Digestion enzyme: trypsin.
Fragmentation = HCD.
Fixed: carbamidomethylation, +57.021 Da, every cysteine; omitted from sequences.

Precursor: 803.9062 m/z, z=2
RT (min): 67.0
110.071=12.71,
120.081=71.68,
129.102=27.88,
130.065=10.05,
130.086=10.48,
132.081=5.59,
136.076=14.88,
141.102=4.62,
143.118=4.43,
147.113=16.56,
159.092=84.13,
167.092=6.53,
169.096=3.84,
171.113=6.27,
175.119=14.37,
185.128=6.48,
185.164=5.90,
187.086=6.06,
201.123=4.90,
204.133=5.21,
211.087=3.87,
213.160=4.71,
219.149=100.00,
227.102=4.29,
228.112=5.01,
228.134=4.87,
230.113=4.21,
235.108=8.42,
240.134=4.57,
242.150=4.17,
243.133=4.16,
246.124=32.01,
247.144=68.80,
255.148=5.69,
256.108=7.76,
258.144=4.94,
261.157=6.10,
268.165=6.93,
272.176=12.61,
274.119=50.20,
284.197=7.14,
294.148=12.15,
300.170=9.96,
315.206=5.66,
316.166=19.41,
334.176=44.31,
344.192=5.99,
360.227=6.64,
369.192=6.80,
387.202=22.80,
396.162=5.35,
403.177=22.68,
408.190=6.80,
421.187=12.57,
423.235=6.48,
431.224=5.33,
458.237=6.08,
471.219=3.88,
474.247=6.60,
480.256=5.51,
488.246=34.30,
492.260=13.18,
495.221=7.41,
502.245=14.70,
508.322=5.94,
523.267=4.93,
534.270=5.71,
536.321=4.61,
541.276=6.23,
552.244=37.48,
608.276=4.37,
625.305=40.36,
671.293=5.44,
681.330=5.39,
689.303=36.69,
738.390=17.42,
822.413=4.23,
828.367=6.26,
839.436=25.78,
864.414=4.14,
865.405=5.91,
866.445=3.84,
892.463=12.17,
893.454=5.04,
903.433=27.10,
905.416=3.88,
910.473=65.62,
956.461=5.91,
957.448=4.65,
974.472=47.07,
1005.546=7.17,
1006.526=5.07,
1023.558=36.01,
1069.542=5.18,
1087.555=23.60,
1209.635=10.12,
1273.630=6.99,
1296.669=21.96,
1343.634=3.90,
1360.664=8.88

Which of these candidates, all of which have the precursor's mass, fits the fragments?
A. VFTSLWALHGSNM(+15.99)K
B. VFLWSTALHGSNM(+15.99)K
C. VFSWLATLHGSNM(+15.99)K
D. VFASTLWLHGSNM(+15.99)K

(C)
How many b and y ions does each candidate match? 8 for A, 10 for B, 13 for C and 8 for D.

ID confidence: 0.99
Peaks accounted for: 147.113 y1; 294.148 y2; 408.190 y3; 495.221 y4; 552.244 y5; 689.303 y6; 903.433 y8; 974.472 y9; 1087.555 y10; 1273.630 y11; 1360.664 y12; 247.144 b2; 334.176 b3; 129.102 y1-H2O; 130.086 y1-NH3; 344.192 y3-CH4SO; 431.224 y4-CH4SO; 488.246 y5-CH4SO; 625.305 y6-CH4SO; 671.293 y6-H2O; 738.390 y7-CH4SO; 839.436 y8-CH4SO; 910.473 y9-CH4SO; 956.461 y9-H2O; 957.448 y9-NH3; 1023.558 y10-CH4SO; 1069.542 y10-H2O; 1209.635 y11-CH4SO; 1296.669 y12-CH4SO; 1343.634 y12-NH3; 316.166 b3-H2O; 502.245 b4-H2O; 219.149 a2; 185.128 int(LA); 235.108 int(FS); 246.124 int(SW-CO); 256.108 int(SW-H2O); 272.176 int(WL-CO); 274.119 int(SW); 300.170 int(WL); 369.192 int(SWL-H2O); 387.202 int(SWL); 396.162 int(HGSN); 403.177 int(FSW-H2O); 421.187 int(FSW); 423.235 int(ATLH); 458.237 int(SWLA); 534.270 int(FSWL); 110.071 immonium H; 120.081 immonium F; 159.092 immonium W